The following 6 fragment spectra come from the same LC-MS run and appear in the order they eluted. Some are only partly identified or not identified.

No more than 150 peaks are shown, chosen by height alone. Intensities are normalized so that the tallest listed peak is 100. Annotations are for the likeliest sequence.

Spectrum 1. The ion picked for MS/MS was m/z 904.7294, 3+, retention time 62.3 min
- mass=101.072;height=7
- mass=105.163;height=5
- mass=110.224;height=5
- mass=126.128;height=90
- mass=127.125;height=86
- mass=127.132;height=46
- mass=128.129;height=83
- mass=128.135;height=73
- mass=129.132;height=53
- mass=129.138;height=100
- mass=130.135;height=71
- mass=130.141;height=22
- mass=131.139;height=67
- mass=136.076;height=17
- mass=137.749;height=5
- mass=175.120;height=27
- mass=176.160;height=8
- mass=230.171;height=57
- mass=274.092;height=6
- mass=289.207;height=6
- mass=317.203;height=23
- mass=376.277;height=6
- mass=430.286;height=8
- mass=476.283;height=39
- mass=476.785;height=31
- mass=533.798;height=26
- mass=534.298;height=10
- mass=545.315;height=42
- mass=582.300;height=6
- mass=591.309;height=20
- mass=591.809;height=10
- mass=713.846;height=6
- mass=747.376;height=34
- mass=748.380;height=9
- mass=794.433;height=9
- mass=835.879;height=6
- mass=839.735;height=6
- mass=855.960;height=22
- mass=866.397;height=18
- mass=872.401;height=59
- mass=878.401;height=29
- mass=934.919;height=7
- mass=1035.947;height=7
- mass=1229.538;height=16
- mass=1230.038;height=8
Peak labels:
m/z 175.120: y1 +R
m/z 476.283: y5++
m/z 533.798: y6++ +D
m/z 591.309: y7++ +D
m/z 317.203: b1 +[TMT6plex]-S
m/z 430.286: b2 +L
m/z 545.315: b3 +D
m/z 747.376: b5 +SD
m/z 582.300: y7-H2O++
m/z 289.207: a1
m/z 101.072: Q immonium
m/z 136.076: Y immonium
m/z 230.171: tag ion
m/z 126.128: reporter
m/z 127.125: reporter
m/z 127.132: reporter
m/z 128.129: reporter
m/z 128.135: reporter
m/z 129.132: reporter
m/z 129.138: reporter
m/z 130.135: reporter
m/z 130.141: reporter
m/z 131.139: reporter
m/z 476.785: y5++ isotope
m/z 534.298: y6++ isotope
m/z 591.809: y7++ isotope
m/z 748.380: b5 isotope
First choice: [TMT6plex]-SLDSDES[Phospho]EDEDDDYQQK[TMT6plex]R
Reliability: 0.85
Not ruled out: anything else (prob. 0.15)
Modified residues: a TMT 6/10/11-plex tag on the N-terminus, phosphorylation on S7 and a TMT 6/10/11-plex tag on K17
Precursor error: +6.4 ppm
Intensity explained: 82%
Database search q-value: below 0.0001
From protein: 28 kDa heat- and acid-stable phosphoprotein (Pdap1, Q3UHX2)

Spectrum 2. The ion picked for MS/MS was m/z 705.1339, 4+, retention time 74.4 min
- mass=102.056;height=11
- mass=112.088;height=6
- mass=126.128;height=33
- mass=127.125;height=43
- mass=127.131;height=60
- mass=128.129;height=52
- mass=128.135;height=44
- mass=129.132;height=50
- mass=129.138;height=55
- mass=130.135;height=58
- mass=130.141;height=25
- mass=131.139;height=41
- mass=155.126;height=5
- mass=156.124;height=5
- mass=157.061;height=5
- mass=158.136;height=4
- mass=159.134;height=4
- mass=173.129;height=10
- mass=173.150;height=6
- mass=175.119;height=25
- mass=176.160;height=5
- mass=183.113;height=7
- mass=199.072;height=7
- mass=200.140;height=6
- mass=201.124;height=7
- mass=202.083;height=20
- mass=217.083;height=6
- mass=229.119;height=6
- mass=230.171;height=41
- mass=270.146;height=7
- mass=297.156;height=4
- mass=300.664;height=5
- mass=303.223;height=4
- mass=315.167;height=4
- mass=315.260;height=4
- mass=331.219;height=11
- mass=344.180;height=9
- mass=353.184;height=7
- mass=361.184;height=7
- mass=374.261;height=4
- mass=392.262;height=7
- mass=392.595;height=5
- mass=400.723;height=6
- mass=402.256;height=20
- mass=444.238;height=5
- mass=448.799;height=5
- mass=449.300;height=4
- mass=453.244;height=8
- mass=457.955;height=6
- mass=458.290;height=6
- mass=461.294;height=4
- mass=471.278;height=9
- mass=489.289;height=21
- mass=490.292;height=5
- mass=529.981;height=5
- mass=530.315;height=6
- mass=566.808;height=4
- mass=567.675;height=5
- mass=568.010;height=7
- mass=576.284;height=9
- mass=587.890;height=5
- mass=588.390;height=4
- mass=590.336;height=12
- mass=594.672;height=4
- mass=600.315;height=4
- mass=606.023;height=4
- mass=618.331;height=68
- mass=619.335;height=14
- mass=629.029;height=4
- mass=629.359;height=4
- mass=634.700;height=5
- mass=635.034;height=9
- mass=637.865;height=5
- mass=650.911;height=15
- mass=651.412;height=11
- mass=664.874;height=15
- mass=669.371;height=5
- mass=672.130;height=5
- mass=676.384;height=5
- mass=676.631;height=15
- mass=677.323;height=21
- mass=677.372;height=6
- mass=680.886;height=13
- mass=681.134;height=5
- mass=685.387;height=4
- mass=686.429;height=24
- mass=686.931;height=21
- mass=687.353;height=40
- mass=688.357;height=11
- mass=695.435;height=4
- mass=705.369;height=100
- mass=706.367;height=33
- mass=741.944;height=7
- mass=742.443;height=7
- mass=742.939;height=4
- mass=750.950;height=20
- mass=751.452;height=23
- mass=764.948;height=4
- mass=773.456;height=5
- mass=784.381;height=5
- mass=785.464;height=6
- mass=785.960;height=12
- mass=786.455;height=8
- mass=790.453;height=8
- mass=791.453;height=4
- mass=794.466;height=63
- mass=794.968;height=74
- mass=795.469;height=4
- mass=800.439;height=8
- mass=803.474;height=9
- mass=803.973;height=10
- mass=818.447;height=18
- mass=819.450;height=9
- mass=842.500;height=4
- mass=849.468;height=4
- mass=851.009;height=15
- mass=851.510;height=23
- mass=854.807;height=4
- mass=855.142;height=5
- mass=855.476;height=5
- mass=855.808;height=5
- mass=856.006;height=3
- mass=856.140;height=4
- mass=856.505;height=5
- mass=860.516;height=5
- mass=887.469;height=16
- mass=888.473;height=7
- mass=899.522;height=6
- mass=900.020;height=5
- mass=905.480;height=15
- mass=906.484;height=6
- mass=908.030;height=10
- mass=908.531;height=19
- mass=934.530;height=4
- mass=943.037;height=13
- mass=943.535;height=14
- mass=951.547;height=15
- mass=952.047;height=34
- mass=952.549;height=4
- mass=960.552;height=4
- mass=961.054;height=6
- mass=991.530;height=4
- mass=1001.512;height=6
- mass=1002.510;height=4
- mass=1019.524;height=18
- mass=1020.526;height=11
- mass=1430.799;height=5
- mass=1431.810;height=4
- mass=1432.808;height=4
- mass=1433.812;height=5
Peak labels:
m/z 175.119: y1 +R
m/z 361.184: y3 +GE
m/z 587.890: y6++ +VK[TMT6plex]K[TMT6plex]
m/z 392.262: y6+++
m/z 331.219: b1 +[TMT6plex]-T
m/z 402.256: b2 +A
m/z 489.289: b3 +S
m/z 618.331: b4 +E
m/z 818.447: b6 +SI
m/z 905.480: b7 +S
m/z 1019.524: b8 +N
m/z 650.911: y8-H3PO4++
m/z 686.429: y9-H3PO4++
m/z 750.950: y10-H3PO4++
m/z 794.466: y11-H3PO4++
m/z 851.009: y12-H3PO4++
m/z 908.030: y13-H3PO4++
m/z 951.547: y14-H3PO4++
m/z 991.530: y14-H2O++
m/z 471.278: b3-H2O
m/z 600.315: b4-H2O
m/z 687.353: b5-H2O
m/z 800.439: b6-H2O
m/z 887.469: b7-H2O
m/z 1001.512: b8-H2O
m/z 303.223: a1
m/z 374.261: a2
m/z 461.294: a3
m/z 590.336: a4
m/z 790.453: a6
m/z 173.129: SI-CO internal
m/z 183.113: SI-H2O internal
m/z 199.072: SE-H2O internal
m/z 201.124: SI internal
m/z 202.083: SN internal
m/z 217.083: SE internal
m/z 297.156: ISN-H2O internal
m/z 315.167: ISN internal
m/z 102.056: E immonium
m/z 112.088: R-NH3 immonium
m/z 230.171: tag ion
m/z 126.128: reporter
m/z 127.125: reporter
m/z 127.131: reporter
m/z 128.129: reporter
m/z 128.135: reporter
m/z 129.132: reporter
m/z 129.138: reporter
m/z 130.135: reporter
m/z 130.141: reporter
m/z 131.139: reporter
m/z 392.595: y6+++ isotope
m/z 490.292: b3 isotope
m/z 588.390: y6++ isotope
m/z 619.335: b4 isotope
m/z 651.412: y8-H3PO4++ isotope
m/z 686.931: y9-H3PO4++ isotope
m/z 688.357: b5-H2O isotope
m/z 751.452: y10-H3PO4++ isotope
m/z 791.453: a6 isotope
m/z 794.968: y11-H3PO4++ isotope
m/z 795.469: y11-H3PO4++ 2nd isotope
m/z 819.450: b6 isotope
m/z 851.510: y12-H3PO4++ isotope
m/z 888.473: b7-H2O isotope
m/z 906.484: b7 isotope
m/z 908.531: y13-H3PO4++ isotope
m/z 1002.510: b8-H2O isotope
m/z 1020.526: b8 isotope
First choice: [TMT6plex]-TASESISNLSEAGS[Phospho]VK[TMT6plex]K[TMT6plex]GER
Reliability: 0.99
Modified residues: a TMT 6/10/11-plex tag on the N-terminus, phosphorylation on S14, a TMT 6/10/11-plex tag on K16 and a TMT 6/10/11-plex tag on K17
Precursor error: +6.2 ppm
Intensity explained: 67%
From protein: CAP-Gly domain-containing linker protein 1 (Clip1, Q922J3)

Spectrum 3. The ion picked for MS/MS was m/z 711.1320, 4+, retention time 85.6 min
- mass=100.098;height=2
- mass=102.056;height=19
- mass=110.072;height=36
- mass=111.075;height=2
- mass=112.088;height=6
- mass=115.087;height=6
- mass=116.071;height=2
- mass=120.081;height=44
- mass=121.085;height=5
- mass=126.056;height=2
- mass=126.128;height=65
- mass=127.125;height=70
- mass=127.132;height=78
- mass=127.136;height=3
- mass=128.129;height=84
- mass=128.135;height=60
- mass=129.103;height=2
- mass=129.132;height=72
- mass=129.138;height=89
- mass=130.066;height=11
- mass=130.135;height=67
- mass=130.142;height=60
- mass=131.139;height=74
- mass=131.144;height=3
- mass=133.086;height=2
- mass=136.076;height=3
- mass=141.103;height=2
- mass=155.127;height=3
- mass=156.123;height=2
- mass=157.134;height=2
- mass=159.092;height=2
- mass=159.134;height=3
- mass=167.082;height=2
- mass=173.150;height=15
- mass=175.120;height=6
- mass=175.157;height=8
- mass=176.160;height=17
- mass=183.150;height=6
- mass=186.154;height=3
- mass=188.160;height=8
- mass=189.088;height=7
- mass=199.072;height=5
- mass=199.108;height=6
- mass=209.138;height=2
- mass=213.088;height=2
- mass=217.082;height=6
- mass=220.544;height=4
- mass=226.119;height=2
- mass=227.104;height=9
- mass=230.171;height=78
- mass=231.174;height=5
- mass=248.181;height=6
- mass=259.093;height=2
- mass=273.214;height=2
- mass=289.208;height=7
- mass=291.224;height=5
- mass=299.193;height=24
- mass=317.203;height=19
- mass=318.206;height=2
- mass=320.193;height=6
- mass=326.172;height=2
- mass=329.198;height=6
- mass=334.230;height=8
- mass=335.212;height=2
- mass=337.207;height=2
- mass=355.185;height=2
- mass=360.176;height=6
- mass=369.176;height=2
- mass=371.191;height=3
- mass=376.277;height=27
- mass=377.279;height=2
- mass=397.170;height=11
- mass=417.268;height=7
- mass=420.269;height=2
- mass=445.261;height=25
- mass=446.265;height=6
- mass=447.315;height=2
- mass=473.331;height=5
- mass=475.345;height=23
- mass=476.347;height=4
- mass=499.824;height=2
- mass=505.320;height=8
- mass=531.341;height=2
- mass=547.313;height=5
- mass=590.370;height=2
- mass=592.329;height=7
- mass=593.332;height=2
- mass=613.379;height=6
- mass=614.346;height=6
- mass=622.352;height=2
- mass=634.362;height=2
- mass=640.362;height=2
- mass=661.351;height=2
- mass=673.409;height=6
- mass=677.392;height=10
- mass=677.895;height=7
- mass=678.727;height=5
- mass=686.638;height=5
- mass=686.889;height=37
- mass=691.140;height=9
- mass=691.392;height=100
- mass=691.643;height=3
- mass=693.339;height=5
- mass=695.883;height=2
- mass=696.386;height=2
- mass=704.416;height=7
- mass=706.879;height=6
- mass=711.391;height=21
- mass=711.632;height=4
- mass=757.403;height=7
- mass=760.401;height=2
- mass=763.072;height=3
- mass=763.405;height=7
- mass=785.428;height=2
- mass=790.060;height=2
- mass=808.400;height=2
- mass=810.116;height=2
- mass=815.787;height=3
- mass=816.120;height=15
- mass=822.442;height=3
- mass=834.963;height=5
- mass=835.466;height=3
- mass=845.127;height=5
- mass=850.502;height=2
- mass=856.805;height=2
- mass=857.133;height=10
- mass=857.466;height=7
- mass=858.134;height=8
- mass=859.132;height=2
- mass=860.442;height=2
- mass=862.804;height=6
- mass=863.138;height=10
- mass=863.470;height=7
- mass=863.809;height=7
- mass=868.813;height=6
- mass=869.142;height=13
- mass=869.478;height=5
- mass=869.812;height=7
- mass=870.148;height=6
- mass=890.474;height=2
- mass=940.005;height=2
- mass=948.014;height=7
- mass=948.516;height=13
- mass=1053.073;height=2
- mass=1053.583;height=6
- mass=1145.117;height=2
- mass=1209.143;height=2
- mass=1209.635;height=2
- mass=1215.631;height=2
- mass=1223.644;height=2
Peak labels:
m/z 376.277: y1 +K[TMT6plex]
m/z 475.345: y2 +V
m/z 590.370: y3 +D
m/z 704.416: y4 +N
m/z 531.341: y5++ +K[TMT6plex]
m/z 677.392: y7++ +EY
m/z 785.428: y9++ +TD
m/z 834.963: y10++ +V
m/z 948.014: y12++ +PE
m/z 1053.073: y14++ +PL
m/z 815.787: y17+++ +PSR
m/z 397.170: b1 +[TMT6plex]-S[Phospho]
m/z 369.176: b4++ +PSR
m/z 890.474: y11-H2O++
m/z 320.193: b4-H3PO4++
m/z 360.176: b4-H2O++
m/z 695.883: b11-H3PO4++
m/z 760.401: b12-H3PO4++
m/z 686.638: parent-H3PO4++++
m/z 706.879: parent-NH3++++
m/z 102.056: E immonium
m/z 112.088: R-NH3 immonium
m/z 136.076: Y immonium
m/z 230.171: tag ion
m/z 126.128: reporter
m/z 127.125: reporter
m/z 127.132: reporter
m/z 127.136: reporter
m/z 128.129: reporter
m/z 128.135: reporter
m/z 129.132: reporter
m/z 129.138: reporter
m/z 130.135: reporter
m/z 130.142: reporter
m/z 131.139: reporter
m/z 131.144: reporter
m/z 231.174: tag ion isotope
m/z 377.279: y1 isotope
m/z 476.347: y2 isotope
m/z 677.895: y7++ isotope
m/z 696.386: b11-H3PO4++ isotope
m/z 835.466: y10++ isotope
m/z 948.516: y12++ isotope
m/z 1053.583: y14++ isotope
First choice: [TMT6plex]-S[Phospho]PSRPLPEVTDEYK[TMT6plex]NDVK[TMT6plex]
Reliability: 0.70
Not ruled out: [TMT6plex]-SPS[Phospho]RPLPEVTDEYK[TMT6plex]NDVK[TMT6plex] (prob. 0.15); [TMT6plex]-SPSRPLPEVT[Phospho]DEYK[TMT6plex]NDVK[TMT6plex] (prob. 0.10)
From protein: Lupus La protein homolog (Ssb, P32067)

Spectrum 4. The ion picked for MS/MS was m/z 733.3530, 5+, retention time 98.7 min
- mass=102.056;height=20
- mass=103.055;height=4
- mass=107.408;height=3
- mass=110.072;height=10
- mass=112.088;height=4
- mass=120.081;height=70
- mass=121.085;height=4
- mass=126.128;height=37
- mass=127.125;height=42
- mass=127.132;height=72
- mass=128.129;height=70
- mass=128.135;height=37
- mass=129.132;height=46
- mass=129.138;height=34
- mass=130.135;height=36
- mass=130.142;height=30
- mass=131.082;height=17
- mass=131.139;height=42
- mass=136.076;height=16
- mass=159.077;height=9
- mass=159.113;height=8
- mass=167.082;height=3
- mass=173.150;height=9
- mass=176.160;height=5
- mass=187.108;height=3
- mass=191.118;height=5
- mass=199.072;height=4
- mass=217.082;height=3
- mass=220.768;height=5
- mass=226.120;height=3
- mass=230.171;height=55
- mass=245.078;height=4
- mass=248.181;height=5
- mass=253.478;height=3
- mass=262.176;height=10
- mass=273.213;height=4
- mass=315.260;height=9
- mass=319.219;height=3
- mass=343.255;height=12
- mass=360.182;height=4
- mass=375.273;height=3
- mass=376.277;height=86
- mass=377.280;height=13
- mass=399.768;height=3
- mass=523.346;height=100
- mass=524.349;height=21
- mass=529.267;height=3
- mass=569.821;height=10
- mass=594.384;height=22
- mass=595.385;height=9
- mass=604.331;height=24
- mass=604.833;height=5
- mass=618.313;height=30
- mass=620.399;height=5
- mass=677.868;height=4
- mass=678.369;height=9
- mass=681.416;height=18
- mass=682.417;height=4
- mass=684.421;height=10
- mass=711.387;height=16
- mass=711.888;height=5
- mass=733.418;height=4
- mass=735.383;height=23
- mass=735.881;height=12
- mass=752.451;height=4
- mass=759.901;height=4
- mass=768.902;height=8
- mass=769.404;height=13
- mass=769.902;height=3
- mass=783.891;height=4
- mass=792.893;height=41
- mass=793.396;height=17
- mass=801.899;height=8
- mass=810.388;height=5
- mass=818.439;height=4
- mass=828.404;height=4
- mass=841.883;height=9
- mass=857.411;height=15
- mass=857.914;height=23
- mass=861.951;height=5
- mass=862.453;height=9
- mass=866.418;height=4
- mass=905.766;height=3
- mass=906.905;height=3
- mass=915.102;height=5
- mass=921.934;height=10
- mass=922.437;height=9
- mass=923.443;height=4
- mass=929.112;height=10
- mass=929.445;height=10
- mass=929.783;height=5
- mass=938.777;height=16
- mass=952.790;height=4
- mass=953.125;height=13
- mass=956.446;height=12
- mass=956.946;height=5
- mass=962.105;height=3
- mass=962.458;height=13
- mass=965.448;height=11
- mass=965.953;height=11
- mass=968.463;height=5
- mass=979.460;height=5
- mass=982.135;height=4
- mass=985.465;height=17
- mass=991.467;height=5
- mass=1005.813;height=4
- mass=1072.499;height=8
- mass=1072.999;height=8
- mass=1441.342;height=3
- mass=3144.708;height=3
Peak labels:
m/z 376.277: y1 +K[TMT6plex]
m/z 523.346: y2 +F
m/z 262.176: y2++
m/z 594.384: y3 +A
m/z 681.416: y4 +S
m/z 752.451: y5 +A
m/z 711.387: y12++
m/z 768.902: y13++ +D
m/z 818.439: y14++ +V
m/z 861.951: y15++ +S
m/z 343.255: b1 +[TMT6plex]-I
m/z 618.313: b3 +C[Carbamidomethyl]D
m/z 569.821: b5++ +YK[TMT6plex]
m/z 841.883: b9++
m/z 759.901: y13-H2O++
m/z 604.331: b6-H3PO4++
m/z 677.868: b7-H3PO4++
m/z 735.383: b8-H3PO4++
m/z 792.893: b9-H3PO4++
m/z 857.411: b10-H3PO4++
m/z 921.934: b11-H3PO4++
m/z 965.448: b12-H3PO4++
m/z 1072.499: b14-H3PO4++
m/z 315.260: a1
m/z 131.082: SA-CO internal
m/z 159.077: SA internal
m/z 159.113: SV-CO internal
m/z 187.108: SV internal
m/z 199.072: ES-H2O internal
m/z 217.082: ES internal
m/z 245.078: DE internal
m/z 102.056: E immonium
m/z 112.088: R-NH3 immonium
m/z 120.081: F immonium
m/z 136.076: Y immonium
m/z 230.171: tag ion
m/z 126.128: reporter
m/z 127.125: reporter
m/z 127.132: reporter
m/z 128.129: reporter
m/z 128.135: reporter
m/z 129.132: reporter
m/z 129.138: reporter
m/z 130.135: reporter
m/z 130.142: reporter
m/z 131.139: reporter
m/z 121.085: F immonium isotope
m/z 377.280: y1 isotope
m/z 524.349: y2 isotope
m/z 595.385: y3 isotope
m/z 604.833: b6-H3PO4++ isotope
m/z 682.417: y4 isotope
m/z 711.888: y12++ isotope
m/z 735.881: b8-H3PO4++ isotope
m/z 769.404: y13++ isotope
m/z 769.902: y13++ 2nd isotope
m/z 793.396: b9-H3PO4++ isotope
m/z 857.914: b10-H3PO4++ isotope
m/z 862.453: y15++ isotope
m/z 922.437: b11-H3PO4++ isotope
m/z 965.953: b12-H3PO4++ isotope
m/z 1072.999: b14-H3PO4++ isotope
First choice: [TMT6plex]-IC[Carbamidomethyl]DYK[TMT6plex]S[Phospho]FDDEESVDGNRPSSAASAFK[TMT6plex]
Reliability: 0.99
Modified residues: a TMT 6/10/11-plex tag on the N-terminus, carbamidomethylation on C2, a TMT 6/10/11-plex tag on K5, phosphorylation on S6 and a TMT 6/10/11-plex tag on K26
Precursor error: +1.9 ppm
Intensity explained: 82%
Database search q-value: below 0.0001
From protein: CLIP-associating protein 2 (Clasp2, Q8BRT1)

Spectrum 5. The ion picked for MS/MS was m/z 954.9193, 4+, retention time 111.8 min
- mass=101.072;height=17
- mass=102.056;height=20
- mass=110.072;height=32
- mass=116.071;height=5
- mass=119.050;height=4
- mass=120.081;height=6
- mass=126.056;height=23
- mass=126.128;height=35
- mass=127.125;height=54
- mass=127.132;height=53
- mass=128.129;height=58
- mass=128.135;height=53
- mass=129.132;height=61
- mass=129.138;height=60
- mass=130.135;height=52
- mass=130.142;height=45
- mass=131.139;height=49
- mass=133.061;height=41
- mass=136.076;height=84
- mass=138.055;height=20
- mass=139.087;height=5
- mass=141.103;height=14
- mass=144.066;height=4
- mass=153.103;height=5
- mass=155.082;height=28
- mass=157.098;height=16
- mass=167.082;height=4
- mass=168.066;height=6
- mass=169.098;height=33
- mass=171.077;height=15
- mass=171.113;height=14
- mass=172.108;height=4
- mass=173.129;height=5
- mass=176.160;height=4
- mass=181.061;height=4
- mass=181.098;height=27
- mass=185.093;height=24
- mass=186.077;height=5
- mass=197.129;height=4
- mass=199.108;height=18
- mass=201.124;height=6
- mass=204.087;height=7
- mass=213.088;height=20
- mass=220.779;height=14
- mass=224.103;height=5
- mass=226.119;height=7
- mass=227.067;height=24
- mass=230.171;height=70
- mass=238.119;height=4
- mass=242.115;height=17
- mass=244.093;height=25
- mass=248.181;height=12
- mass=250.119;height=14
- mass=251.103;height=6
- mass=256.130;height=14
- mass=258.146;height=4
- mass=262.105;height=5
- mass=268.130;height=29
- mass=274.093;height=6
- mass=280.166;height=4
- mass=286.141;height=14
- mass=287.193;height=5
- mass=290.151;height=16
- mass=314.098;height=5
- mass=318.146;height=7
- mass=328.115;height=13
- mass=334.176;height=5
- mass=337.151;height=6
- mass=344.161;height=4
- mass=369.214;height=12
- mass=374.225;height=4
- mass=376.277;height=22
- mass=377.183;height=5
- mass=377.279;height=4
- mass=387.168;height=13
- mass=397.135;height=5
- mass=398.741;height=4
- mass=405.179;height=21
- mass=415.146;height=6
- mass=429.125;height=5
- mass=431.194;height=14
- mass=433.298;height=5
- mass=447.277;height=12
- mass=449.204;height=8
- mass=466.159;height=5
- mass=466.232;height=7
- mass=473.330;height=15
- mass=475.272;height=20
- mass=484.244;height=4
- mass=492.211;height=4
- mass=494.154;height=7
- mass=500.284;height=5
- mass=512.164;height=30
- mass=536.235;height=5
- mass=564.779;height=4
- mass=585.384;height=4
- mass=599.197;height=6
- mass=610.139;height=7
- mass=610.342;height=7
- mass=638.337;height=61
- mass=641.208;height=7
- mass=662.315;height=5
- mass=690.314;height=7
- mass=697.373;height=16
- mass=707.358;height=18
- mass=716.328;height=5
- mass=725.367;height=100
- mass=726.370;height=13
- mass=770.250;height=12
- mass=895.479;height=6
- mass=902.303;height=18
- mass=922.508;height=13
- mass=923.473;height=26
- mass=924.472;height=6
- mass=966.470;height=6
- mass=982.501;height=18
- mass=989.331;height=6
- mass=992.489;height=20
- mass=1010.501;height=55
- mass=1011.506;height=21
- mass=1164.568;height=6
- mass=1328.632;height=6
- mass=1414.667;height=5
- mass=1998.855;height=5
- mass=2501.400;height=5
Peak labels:
m/z 133.061: y1 +N
m/z 262.105: y2 +E
m/z 287.193: b1 +[TMT6plex]-G
m/z 374.225: b2 +S
m/z 475.272: b3 +T
m/z 638.337: b4 +Y
m/z 725.367: b5 +S
m/z 923.473: b7 +PT
m/z 1010.501: b8 +S
m/z 1164.568: b10 +PG
m/z 1414.667: b12 +YS
m/z 244.093: y2-H2O
m/z 902.303: y8-H3PO4
m/z 989.331: y9-H3PO4
m/z 707.358: b5-H2O
m/z 992.489: b8-H2O
m/z 447.277: a3
m/z 610.342: a4
m/z 697.373: a5
m/z 895.479: a7
m/z 982.501: a8
m/z 224.103: SPG-H2O internal
m/z 238.119: SPA-H2O internal
m/z 242.115: SPG internal
m/z 256.130: SPA internal
m/z 268.130: SPT-H2O internal
m/z 286.141: SPT internal
m/z 318.146: PGY internal
m/z 328.115: PDD internal
m/z 369.214: SPAI internal
m/z 405.179: SPGY internal
m/z 415.146: SPDD internal
m/z 449.204: TYSP internal
m/z 484.244: PTSPT internal
m/z 610.139: PDDS[Phospho]D internal
m/z 102.056: E immonium
m/z 136.076: Y immonium
m/z 230.171: tag ion
m/z 126.128: reporter
m/z 127.125: reporter
m/z 127.132: reporter
m/z 128.129: reporter
m/z 128.135: reporter
m/z 129.132: reporter
m/z 129.138: reporter
m/z 130.135: reporter
m/z 130.142: reporter
m/z 131.139: reporter
m/z 726.370: b5 isotope
m/z 924.472: b7 isotope
m/z 1011.506: b8 isotope
First choice: [TMT6plex]-GSTYSPTSPGYSPTSPTYSLTSPAISPDDS[Phospho]DEEN
Reliability: 0.45
Not ruled out: [TMT6plex]-GSTYSPTSPGYSPTSPTYSLTSPAIS[Phospho]PDDSDEEN (prob. 0.25); [TMT6plex]-GSTYSPTSPGYSPTS[Phospho]PTYSLTSPAISPDDSDEEN (prob. 0.05); [TMT6plex]-GSTYSPTSPGYSPTSPTYSLTS[Phospho]PAISPDDSDEEN (prob. 0.05); anything else (prob. 0.20)
From protein: DNA-directed RNA polymerase II subunit RPB1 (Polr2a, P08775)

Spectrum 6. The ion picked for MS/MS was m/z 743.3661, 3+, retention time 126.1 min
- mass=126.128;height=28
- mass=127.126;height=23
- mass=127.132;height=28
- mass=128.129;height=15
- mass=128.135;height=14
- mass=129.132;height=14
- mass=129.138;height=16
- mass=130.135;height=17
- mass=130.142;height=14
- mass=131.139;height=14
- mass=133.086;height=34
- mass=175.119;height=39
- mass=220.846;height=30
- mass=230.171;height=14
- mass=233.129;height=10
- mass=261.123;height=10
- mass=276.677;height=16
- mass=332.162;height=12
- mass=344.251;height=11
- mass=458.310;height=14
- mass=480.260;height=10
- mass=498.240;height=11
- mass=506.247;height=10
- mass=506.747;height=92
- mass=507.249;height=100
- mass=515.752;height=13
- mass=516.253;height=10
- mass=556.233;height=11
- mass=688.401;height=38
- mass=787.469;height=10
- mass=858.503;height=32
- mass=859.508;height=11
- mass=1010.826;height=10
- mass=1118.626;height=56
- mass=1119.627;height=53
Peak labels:
m/z 175.119: y1 +R
m/z 458.310: y4 +AIV
m/z 688.401: y6 +TE
m/z 787.469: y7 +V
m/z 858.503: y8 +A
m/z 1118.626: y10 +PY
m/z 276.677: b3-H3PO4++
m/z 506.747: b7-H3PO4++
m/z 233.129: PY-CO internal
m/z 261.123: PY internal
m/z 332.162: PYA internal
m/z 230.171: tag ion
m/z 126.128: reporter
m/z 127.126: reporter
m/z 127.132: reporter
m/z 128.129: reporter
m/z 128.135: reporter
m/z 129.132: reporter
m/z 129.138: reporter
m/z 130.135: reporter
m/z 130.142: reporter
m/z 131.139: reporter
m/z 507.249: b7-H3PO4++ isotope
m/z 859.508: y8 isotope
m/z 1119.627: y10 isotope
First choice: [TMT6plex]-RPS[Phospho]ANC[Carbamidomethyl]DPYAVTEAIVR
Reliability: 0.90
Modified residues: a TMT 6/10/11-plex tag on the N-terminus, phosphorylation on S3 and carbamidomethylation on C6
Precursor error: +4.7 ppm
Intensity explained: 82%

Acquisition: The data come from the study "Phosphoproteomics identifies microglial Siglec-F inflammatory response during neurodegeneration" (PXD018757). Species of origin: Mus musculus. Conditions of this sample: method: TMT labelled, phosphopeptide enrichment, LC-MS/MS. Digestion of the proteins employed trypsin. The experiment used HCD for fragmentation.